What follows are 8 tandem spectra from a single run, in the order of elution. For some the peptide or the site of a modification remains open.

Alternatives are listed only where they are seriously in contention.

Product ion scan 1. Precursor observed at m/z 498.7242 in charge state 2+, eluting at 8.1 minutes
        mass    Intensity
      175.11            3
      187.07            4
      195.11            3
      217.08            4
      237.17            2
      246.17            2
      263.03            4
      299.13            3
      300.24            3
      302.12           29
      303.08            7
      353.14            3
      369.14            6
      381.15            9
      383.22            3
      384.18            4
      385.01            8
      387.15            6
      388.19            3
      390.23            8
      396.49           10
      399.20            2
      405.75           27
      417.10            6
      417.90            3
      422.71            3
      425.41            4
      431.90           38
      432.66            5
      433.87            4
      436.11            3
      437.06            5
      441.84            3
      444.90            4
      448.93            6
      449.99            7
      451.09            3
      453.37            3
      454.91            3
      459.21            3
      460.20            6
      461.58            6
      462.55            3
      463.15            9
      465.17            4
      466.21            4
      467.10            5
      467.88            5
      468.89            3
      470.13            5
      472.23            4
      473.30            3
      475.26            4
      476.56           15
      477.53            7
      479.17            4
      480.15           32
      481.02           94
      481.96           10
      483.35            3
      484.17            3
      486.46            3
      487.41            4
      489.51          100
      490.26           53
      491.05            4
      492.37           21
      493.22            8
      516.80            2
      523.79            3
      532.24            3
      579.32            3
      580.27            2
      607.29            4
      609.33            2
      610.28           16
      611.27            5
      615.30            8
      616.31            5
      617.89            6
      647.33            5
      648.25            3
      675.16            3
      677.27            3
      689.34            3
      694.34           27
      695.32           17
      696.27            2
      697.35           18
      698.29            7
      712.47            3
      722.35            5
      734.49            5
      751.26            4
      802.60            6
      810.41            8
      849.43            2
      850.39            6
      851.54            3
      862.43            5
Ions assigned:
175.11 y1 +R
246.17 y2 +A
390.23 y4 +SG
610.28 y6 +GM(+31.99)
697.35 y7 +S
810.41 y8 +L
405.75 y8++
463.15 y9++ +D
187.07 b2 +AD
300.24 b3 +L
387.15 b4 +S
607.29 b6 +GM(+31.99)
694.34 b7 +S
751.26 b8 +G
489.51 p-H2O++
611.27 y6 isotope
698.29 y7 isotope
Match: ADLSGM(+31.99)SGAR (85%)
Mods: dioxidation on M6
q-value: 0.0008

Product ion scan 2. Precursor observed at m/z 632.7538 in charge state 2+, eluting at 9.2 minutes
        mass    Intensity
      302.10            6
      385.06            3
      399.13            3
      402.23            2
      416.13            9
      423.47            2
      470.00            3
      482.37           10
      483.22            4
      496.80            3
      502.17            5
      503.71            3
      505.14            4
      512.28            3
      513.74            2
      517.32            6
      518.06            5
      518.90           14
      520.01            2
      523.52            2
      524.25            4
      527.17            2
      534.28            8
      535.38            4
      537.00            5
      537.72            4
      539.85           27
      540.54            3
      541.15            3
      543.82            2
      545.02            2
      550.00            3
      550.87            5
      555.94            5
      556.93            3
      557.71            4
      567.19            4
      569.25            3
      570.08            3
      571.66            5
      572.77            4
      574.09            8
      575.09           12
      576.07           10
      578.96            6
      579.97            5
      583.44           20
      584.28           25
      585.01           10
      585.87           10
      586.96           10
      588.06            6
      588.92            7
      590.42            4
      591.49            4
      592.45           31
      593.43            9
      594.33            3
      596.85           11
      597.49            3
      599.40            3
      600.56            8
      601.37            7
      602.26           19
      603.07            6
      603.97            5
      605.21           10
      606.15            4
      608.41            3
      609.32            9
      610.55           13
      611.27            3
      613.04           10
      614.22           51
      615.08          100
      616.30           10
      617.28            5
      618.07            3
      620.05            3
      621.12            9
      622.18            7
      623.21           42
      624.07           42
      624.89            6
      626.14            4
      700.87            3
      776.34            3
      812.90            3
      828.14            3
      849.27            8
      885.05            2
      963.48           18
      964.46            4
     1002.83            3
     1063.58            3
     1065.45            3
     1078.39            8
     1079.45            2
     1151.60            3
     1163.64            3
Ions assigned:
416.13 y4
602.26 y6 +GE
963.48 y9 +PTM(+31.99)
1078.39 y10 +D
539.85 y10++
302.10 b3 +ADD
584.28 y6-H2O
482.37 y9++ or b5-H2O
624.07 p-H2O++
603.07 y6 isotope
964.46 y9 isotope
1079.45 y10 isotope
Match: ADDPTM(+31.99)GEGPDK (90%)
Mods: dioxidation on M6
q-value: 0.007

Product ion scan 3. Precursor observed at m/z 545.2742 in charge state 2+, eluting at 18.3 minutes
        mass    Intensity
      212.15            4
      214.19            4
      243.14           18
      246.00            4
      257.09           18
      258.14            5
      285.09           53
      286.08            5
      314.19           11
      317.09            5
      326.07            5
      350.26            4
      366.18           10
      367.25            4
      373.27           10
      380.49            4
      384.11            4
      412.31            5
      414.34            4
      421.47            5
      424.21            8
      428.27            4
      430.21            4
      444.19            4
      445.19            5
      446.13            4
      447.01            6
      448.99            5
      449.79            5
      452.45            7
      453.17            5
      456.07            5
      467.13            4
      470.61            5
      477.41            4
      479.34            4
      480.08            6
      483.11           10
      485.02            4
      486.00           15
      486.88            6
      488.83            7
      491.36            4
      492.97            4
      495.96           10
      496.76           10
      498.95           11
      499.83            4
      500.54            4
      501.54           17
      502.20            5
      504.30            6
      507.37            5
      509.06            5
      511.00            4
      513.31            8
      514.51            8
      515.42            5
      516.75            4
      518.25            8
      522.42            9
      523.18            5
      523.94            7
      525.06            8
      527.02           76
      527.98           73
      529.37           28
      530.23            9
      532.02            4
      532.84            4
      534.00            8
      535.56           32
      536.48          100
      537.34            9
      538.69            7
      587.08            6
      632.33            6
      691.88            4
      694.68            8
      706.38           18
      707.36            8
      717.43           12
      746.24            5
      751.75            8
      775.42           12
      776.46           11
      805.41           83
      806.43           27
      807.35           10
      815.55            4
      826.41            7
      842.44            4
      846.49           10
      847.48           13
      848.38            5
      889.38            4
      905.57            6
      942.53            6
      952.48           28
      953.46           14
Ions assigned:
373.27 y3 +PEK
706.38 y6 +GM(+31.99)L
805.41 y7 +V
952.48 y8 +F
285.09 b2 +HF
384.11 b3 +V
717.43 b6 +GM(+31.99)L
632.33 y5-NH3
366.18 b3-H2O
257.09 a2
536.48 p-H2O++
707.36 y6 isotope
806.43 y7 isotope
953.46 y8 isotope
Match: HFVGM(+31.99)LPEK (90%)
Mods: dioxidation on M5
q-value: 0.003

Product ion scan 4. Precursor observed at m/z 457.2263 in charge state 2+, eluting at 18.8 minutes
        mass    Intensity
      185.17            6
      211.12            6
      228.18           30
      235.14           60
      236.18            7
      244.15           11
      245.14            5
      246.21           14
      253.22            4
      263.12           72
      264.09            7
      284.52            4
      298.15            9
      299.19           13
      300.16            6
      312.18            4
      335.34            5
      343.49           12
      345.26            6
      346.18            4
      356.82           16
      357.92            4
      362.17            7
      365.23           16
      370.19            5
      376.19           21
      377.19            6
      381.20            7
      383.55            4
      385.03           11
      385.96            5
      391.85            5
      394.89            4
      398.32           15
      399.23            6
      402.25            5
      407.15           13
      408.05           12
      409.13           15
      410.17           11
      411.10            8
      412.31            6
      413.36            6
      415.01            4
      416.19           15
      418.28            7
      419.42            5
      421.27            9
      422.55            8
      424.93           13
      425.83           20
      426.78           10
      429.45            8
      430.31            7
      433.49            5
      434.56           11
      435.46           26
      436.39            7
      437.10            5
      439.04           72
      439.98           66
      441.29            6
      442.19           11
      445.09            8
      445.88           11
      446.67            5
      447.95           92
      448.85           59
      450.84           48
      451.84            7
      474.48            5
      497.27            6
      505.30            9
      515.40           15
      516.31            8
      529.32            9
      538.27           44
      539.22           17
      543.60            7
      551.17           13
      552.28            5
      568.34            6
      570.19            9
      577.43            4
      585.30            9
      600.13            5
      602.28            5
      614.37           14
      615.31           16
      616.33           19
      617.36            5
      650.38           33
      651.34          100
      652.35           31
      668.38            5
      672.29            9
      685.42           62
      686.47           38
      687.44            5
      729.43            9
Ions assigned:
246.21 y2 +AR
409.13 y3 +Y
538.27 y4 +E
651.34 y5 +I
263.12 b2 +M(+31.99)V
376.19 b3 +I
505.30 b4 +E
668.38 b5 +Y
228.18 y2-H2O
235.14 a2
447.95 p-H2O++
377.19 b3 isotope
539.22 y4 isotope
652.35 y5 isotope
Match: M(+31.99)VIEYAR (85%)
Mods: dioxidation on M1
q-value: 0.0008

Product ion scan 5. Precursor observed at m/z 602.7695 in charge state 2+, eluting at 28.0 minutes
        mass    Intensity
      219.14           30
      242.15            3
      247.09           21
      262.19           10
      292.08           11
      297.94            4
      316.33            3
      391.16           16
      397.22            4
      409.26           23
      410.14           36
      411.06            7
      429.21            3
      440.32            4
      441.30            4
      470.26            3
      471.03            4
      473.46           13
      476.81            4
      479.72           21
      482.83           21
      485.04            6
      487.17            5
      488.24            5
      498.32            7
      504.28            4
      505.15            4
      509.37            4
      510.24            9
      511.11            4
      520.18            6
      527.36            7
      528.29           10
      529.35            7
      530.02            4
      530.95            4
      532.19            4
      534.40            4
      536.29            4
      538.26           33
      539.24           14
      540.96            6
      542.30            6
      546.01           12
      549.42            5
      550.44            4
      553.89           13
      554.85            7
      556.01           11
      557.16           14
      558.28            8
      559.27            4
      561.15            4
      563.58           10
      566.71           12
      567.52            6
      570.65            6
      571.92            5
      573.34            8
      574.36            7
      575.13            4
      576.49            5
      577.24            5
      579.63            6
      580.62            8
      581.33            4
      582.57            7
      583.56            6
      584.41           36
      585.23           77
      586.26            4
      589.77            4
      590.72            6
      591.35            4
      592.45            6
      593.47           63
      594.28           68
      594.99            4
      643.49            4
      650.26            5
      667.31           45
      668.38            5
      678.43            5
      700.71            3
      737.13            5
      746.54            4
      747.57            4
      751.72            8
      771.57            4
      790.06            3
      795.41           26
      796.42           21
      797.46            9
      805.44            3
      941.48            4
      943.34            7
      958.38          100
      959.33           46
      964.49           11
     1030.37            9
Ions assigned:
262.19 y2 +SR
409.26 y3 +F
538.26 y4 +E
667.31 y5 +E
795.41 y6 +Q
958.38 y7 +M(+31.99)
479.72 y7++
247.09 b2 +FV
410.14 b3 +M(+31.99)
943.34 b7
1030.37 b8 +S
391.16 y3-H2O
219.14 a2
510.24 a4
593.47 p-H2O++
411.06 b3 isotope
539.24 y4 isotope
668.38 y5 isotope
959.33 y7 isotope
Match: FVM(+31.99)QEEFSR (90%)
Mods: dioxidation on M3
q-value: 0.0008

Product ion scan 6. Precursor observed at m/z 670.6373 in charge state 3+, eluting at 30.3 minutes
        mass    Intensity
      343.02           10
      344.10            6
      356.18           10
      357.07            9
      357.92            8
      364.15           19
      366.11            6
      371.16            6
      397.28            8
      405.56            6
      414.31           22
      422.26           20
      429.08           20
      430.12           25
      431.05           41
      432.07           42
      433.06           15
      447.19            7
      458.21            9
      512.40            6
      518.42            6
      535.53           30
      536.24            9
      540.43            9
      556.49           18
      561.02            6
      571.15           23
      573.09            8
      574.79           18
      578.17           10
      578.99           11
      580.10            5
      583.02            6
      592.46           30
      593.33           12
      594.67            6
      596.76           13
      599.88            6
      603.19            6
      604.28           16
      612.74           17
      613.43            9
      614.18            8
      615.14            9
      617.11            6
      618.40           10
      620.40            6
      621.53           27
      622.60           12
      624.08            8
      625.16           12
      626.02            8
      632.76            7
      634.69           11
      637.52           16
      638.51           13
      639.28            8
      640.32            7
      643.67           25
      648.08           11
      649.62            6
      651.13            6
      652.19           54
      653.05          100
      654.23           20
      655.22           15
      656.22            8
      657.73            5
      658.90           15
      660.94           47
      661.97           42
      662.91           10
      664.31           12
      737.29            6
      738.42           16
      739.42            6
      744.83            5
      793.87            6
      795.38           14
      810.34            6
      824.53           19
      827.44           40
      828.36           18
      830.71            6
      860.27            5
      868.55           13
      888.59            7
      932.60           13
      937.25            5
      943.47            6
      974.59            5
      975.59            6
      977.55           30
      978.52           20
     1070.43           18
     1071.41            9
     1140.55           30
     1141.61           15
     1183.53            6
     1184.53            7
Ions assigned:
422.26 y3 +M(+15.99)QK
664.31 y5 +EI
827.44 y6 +Y
1184.53 y9 +DEI
824.53 y14++
888.59 y15++ +Q
1070.43 b10
1183.53 b11 +I
592.46 b11++
738.42 b13++ +YE
868.55 b15++ +IM(+15.99)
932.60 b16++ +Q
535.53 y8++ or y4
828.36 y6 isotope
1071.41 b10 isotope
Match: M(+31.99)AQPAHASDEIYEIM(+15.99)QK (85%)
Mods: dioxidation on M1 and oxidation on M15
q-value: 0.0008

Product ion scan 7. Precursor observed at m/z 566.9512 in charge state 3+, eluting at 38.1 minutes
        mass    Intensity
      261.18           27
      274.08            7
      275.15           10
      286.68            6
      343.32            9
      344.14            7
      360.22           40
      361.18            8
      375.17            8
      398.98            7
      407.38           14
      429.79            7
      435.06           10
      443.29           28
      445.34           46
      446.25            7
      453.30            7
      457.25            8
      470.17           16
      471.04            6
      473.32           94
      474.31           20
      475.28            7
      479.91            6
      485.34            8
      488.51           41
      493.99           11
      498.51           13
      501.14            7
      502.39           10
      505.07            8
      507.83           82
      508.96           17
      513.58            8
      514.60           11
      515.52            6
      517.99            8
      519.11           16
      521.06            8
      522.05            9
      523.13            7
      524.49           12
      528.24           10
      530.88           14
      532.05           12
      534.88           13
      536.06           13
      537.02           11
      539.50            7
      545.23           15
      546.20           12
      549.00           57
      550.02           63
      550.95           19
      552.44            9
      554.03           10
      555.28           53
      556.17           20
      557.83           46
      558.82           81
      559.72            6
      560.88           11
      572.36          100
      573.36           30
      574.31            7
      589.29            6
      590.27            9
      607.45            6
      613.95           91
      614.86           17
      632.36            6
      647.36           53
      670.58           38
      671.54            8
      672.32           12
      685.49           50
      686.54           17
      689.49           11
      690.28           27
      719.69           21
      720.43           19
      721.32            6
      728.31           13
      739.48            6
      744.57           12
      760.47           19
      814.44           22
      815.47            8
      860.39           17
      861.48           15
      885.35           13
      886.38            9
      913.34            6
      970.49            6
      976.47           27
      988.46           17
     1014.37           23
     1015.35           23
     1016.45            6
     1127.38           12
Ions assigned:
261.18 y3 +GGK
360.22 y4 +V
473.32 y5 +I
572.36 y6 +V
286.68 y6++
685.49 y7 +L
885.35 b8
1014.37 b9 +E
507.83 b9++
1127.38 b10 +L
613.95 b11++ +V
670.58 b12++ +I
739.48 b14-H2O++
443.29 b8++ or y9++
555.28 b10-H2O++ or y6-NH3
814.44 y8 or b7
361.18 y4 isotope
474.31 y5 isotope
573.36 y6 isotope
686.54 y7 isotope
886.38 b8 isotope
Match: TPHAEDM(+31.99)AELVIVGGK (85%)
Mods: dioxidation on M7
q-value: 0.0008

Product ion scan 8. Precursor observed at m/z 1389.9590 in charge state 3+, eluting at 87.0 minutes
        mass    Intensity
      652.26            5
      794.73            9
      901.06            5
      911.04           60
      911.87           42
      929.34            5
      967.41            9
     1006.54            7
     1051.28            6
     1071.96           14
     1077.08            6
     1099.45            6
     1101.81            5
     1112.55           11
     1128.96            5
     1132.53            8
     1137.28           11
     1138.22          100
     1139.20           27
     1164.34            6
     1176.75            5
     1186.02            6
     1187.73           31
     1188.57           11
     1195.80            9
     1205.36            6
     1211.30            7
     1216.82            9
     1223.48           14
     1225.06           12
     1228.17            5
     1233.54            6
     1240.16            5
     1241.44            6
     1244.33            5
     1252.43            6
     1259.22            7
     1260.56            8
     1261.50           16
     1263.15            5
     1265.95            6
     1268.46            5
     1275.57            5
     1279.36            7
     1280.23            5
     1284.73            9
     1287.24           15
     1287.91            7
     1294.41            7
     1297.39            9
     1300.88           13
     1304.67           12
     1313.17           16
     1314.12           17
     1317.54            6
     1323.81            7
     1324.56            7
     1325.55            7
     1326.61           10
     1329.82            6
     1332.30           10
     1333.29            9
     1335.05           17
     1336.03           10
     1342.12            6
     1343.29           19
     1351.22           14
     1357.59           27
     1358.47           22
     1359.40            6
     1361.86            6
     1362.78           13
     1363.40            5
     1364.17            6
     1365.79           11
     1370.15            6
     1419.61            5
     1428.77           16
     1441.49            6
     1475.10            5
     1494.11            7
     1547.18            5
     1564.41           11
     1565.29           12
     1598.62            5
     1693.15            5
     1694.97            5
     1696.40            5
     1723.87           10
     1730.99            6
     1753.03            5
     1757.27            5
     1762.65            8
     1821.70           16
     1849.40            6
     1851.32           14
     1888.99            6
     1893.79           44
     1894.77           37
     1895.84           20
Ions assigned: no ion series assigned
Match: no reliable match

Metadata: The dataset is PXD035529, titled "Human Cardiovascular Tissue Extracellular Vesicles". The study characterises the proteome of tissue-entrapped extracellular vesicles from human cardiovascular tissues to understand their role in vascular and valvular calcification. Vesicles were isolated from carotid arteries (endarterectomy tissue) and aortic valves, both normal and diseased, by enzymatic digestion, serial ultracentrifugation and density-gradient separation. Protease for the digest: trypsin. How were the spectra acquired? On Orbitrap Fusion Lumos, using CID. Fragment masses are of low resolution, good to about 0.5 m/z.